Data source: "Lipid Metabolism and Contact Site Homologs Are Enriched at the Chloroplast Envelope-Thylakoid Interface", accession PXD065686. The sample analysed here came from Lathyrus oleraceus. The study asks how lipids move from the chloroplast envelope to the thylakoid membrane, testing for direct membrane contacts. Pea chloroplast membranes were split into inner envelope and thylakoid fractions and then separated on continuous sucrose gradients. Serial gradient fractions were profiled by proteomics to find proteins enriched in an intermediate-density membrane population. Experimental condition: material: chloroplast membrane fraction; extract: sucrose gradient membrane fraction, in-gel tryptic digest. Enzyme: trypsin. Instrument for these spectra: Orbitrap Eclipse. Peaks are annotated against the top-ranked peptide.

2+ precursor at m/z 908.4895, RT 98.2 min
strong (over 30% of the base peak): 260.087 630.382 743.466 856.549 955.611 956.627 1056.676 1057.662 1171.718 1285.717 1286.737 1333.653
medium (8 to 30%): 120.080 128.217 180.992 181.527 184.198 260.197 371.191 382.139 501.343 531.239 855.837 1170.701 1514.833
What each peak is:
- y2, 260.20
- y4, 501.34
- y5, 630.38
- y6, 743.47
- y7, 856.55
- y8, 955.61
- y9, 1056.68
- y10, 1170.70
- y11, 1285.72
- b6, 531.24
- int SGD, 260.09
- int IEQ, 371.19
Best candidate: ASSGDLDNTVLIEQILK, 99%
Calculated monoisotopic mass: 1814.9626 Da; Bond coverage: 9 of 16; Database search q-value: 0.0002; Measured neutral mass: 1814.964 Da; Residues the ladder does not order: A1-L6, Q14-I15, L16-K17